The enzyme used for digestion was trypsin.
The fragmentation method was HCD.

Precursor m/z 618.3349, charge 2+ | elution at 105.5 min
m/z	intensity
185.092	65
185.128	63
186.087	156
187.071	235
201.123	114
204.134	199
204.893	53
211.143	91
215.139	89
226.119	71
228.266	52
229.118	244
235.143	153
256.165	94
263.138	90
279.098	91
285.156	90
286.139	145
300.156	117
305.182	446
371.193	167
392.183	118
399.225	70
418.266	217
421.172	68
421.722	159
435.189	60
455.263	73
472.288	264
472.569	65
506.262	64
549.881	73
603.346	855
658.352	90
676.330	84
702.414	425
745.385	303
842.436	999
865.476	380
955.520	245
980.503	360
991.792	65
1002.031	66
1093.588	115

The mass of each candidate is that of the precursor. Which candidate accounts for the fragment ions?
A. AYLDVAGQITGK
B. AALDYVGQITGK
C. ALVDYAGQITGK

B
b and y ions matched in the spectrum: 4 for A, 10 for B and 6 for C.

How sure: 0.99
Matched peaks:
  185.128 internal-AL
  186.087 internal-GQ
  201.123 internal-LD-CO
  204.134 y2
  215.139 internal-IT
  229.118 internal-LD
  235.143 internal-YV-CO
  256.165 b3
  263.138 internal-YV
  279.098 internal-DY
  285.156 internal-VGQ
  300.156 internal-ALD
  305.182 y3
  371.193 b4
  392.183 internal-LDY
  418.266 y4
  435.189 internal-DYVG
  603.346 y6
  702.414 y7
  865.476 y8
  980.503 y9
  1093.588 y10